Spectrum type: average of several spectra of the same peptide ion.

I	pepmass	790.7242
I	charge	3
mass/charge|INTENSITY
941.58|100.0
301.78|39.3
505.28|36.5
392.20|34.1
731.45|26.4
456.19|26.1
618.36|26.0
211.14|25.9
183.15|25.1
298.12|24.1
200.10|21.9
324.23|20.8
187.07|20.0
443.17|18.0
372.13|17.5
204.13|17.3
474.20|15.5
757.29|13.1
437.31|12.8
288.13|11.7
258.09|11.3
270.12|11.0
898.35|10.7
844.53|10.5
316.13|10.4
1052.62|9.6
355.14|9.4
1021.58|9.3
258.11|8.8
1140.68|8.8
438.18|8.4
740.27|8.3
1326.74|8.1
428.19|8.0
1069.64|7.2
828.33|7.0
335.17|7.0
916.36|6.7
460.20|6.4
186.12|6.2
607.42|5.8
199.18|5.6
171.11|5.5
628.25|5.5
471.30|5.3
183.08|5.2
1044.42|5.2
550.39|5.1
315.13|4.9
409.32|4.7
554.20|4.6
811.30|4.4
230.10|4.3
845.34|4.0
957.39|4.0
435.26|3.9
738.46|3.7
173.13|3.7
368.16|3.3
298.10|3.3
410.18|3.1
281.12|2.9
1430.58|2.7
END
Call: EWGTPC[+57.0215]NAQGEAQPLLILGMGK
Probability correct: 0.99
Not ruled out: none
Modifications: carbamidomethylation on C6; Calculated monoisotopic mass: 2369.1508 Da; Share of listed intensity explained: 79%; Protein match: Bifunctional glutamine synthetase adenylyltransferase/adenylyl-removing enzyme (glnE, P30870); Taxon: Escherichia coli
Peak identities: y9 at 941.58 | y5 at 505.28 | y4 at 392.20 | y7 at 731.45 | b4-H2O at 456.19 | y6 at 618.36 | int(PL) at 211.14 | int(PL-CO) at 183.15 | b2-H2O at 298.12 | int(AQ) at 200.10 | int(PLL) at 324.23 | int(GE) at 187.07 | int(PC[+57.0215]NA) at 443.17 | int(PC[+57.0215]N) at 372.13 | y2 at 204.13 | b4 at 474.20 | int(PLLI) at 437.31 | a2 at 288.13 | int(PC[+57.0215]) at 258.09 | b8-H2O at 898.35 | y8 at 844.53 | b2 at 316.13 | y10-NH3 at 1052.62 | b3-H2O at 355.14 | int(GEA) at 258.11 | y11 at 1140.68 | y13 at 1326.74 | y10 at 1069.64 | y3 at 335.17 | b8 at 916.36 | y2-H2O at 186.12 | int(PLLILG) at 607.42 | int(LG) at 171.11 | int(PC[+57.0215]NAQG) at 628.25 | y9(2+) at 471.30 | b9 at 1044.42 | int(PLLIL) at 550.39 | int(QGE) at 315.13 | int(PC[+57.0215]-CO) at 230.10

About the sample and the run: The sample originates from Escherichia coli. Fragmentation method: HCD.